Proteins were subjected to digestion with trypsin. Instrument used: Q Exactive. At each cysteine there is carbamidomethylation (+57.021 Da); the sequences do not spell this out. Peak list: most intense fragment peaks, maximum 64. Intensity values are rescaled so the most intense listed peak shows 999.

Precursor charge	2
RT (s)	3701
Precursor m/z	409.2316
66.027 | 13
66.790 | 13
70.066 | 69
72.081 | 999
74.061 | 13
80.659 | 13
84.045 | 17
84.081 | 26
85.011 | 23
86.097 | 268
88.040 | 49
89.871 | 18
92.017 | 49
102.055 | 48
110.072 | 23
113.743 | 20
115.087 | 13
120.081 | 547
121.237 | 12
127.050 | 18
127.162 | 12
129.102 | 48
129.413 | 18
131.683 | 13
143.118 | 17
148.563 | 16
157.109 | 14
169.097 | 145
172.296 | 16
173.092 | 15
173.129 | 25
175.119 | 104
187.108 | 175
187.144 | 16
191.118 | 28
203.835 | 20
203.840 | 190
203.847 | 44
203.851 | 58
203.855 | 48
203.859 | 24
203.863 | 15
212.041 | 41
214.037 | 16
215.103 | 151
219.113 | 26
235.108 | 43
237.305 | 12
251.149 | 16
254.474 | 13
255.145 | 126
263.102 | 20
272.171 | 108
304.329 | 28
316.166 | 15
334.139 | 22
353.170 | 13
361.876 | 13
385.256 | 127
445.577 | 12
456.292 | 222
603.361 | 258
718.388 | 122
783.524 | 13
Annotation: 70.066 = imm P | 72.081 = imm V | 86.097 = imm L/I | 88.040 = imm D | 120.081 = imm F | 157.109 = y1-H2O | 175.119 = y1 | 187.108 = a2 | 191.118 = int. FA-CO | 215.103 = b2 | 219.113 = int. FA | 235.108 = int. DF-CO | 255.145 = y2-NH3 | 263.102 = int. DF | 272.171 = y2 | 334.139 = int. DFA | 385.256 = y3 | 456.292 = y4 | 603.361 = y5 | 718.388 = y6
Peptide matches: {"VDFALPR": "very strong, 99%"}
Modifications: none | Calculated mass: 816.4494 Da | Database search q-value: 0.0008 | Measured neutral mass: 816.449 Da | Residues the ladder does not order: none